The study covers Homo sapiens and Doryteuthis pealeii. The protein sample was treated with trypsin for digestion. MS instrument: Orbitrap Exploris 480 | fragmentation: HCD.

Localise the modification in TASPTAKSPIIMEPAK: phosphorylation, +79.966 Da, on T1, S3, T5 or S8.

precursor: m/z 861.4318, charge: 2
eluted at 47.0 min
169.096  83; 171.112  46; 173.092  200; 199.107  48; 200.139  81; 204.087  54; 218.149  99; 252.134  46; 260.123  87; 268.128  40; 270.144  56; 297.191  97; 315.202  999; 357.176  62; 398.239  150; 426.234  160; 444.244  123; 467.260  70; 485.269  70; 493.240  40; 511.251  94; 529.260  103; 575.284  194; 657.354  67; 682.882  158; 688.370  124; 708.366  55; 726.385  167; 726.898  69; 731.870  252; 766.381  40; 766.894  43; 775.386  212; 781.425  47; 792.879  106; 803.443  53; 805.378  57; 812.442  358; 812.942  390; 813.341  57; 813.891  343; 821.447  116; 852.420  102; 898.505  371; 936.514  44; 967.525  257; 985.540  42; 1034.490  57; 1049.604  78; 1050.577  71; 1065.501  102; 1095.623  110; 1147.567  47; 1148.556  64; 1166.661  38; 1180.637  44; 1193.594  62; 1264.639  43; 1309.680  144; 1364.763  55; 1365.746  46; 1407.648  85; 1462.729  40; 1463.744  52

The position is S8, as in TASPTAKS(+79.97)PIIMEPAK. Judged by b(6) at 529.260, b(7) at 657.354 and y(9) at 1065.501, the fit is to S8 and not to T5. A modification at S8 accounts for b(6) at 529.260, y(13)^2+ at 731.870 and y(9) at 1065.501, whereas one at S3 does not. Placement on S8 fits b(2) at 173.092, y(13)^2+ at 731.870 and y(14)^2+ at 775.386; placement on T1 does not.

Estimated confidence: 0.99
Interpreted peaks:
ion	m/z
int(PA)	169.096
int(PT-CO)	171.112
b(2)	173.092
int(PT)	199.107
y(2)-H2O	200.139
y(2)	218.149
int(PTA-H2O)	252.134
b(3)	260.123
int(PTA)	270.144
y(3)-H2O	297.191
y(3)	315.202
b(4)	357.176
int(PTAK)	398.239
y(4)-H2O	426.234
y(4)	444.244
b(6)-H2O	511.251
b(6)	529.260
y(5)	575.284
b(7)	657.354
y(13)-H3PO4^2+	682.882
y(6)	688.370
y(13)^2+	731.870
y(14)-H2O^2+	766.381
y(14)^2+	775.386
prec-H3PO4^2+	812.442
prec-H3PO4^2+ iso1	812.942
prec-H2O^2+	852.420
y(8)	898.505
b(10)-H3PO4	936.514
y(9)-H3PO4	967.525
b(10)	1034.490
b(11)-H3PO4	1049.604
y(9)	1065.501
y(10)-H3PO4	1095.623
b(11)	1147.567
y(11)-H3PO4	1166.661
b(12)-H3PO4	1180.637
y(10)	1193.594
y(11)	1264.639
b(13)-H3PO4	1309.680
y(13)-H3PO4	1364.763
b(13)	1407.648
y(13)	1462.729
y(13) iso1	1463.744